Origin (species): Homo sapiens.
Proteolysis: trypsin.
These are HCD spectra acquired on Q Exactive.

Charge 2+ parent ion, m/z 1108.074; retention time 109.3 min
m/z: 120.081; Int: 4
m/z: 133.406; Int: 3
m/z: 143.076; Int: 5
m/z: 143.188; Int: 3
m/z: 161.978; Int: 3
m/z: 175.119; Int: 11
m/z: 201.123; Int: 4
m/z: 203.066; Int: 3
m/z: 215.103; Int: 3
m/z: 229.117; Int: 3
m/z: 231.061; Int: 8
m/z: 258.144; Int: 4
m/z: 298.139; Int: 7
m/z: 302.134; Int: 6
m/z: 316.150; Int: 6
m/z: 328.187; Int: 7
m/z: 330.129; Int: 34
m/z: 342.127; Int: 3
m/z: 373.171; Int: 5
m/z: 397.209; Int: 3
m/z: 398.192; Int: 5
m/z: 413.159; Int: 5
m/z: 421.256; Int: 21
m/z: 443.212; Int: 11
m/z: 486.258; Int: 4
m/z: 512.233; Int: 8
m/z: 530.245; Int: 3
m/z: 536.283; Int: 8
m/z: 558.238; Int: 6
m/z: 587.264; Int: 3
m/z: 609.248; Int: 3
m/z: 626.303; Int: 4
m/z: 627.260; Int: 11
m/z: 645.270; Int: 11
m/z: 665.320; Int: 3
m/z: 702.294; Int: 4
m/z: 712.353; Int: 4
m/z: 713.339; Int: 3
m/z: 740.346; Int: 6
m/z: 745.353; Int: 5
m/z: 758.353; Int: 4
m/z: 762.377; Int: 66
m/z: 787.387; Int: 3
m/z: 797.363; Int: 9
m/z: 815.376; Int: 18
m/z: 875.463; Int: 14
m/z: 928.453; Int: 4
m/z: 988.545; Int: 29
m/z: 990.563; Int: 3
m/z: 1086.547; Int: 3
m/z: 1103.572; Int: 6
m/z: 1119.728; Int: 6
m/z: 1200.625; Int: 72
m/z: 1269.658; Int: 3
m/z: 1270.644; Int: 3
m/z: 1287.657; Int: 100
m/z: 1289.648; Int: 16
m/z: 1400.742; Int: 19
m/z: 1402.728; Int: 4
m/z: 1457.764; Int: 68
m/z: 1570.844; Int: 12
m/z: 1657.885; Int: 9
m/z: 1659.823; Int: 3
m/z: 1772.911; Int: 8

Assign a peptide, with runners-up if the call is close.
N[Deamidated]DVLDSLGISPDLLPEDFVR
Reliability: 0.99
Runners-up: none close

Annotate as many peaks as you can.
y1 = 175.119; y3 = 421.256; y4 = 536.283; y5 = 665.320; y6 = 762.377; y7 = 875.463; y8 = 988.545; y9 = 1103.572; y10 = 1200.625; y11 = 1287.657; y12 = 1400.742; y13 = 1457.764; y14 = 1570.844; y15 = 1657.885; y16 = 1772.911; b2 = 231.061; b3 = 330.129; b4 = 443.212; b5 = 558.238; b6 = 645.270; b7 = 758.353; b8 = 815.376; b9 = 928.453; y6-NH3 = 745.353; y9-NH3 = 1086.547; y11-H2O = 1269.658; b6-H2O = 627.260; b7-H2O = 740.346; b8-H2O = 797.363; a2 = 203.066; a3 = 302.134; a5 = 530.245; a8 = 787.387; int. SL = 201.123; int. DV = 215.103; int. LD = 229.117; int. SLG = 258.144; int. LDS-H2O = 298.139; int. LDS = 316.150; int. DVL = 328.187; int. PED = 342.127; int. DSLG = 373.171; imm. F = 120.081

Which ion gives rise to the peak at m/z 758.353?
m/z: 758.353 | Ion: b7 | Description: the first 7 residues (NDVLDSL), charge 1+

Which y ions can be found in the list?
y1, y3, y4, y5, y6, y7, y8, y9, y10, y11, y12, y13, y14, y15 and y16.

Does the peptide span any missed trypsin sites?
None were missed.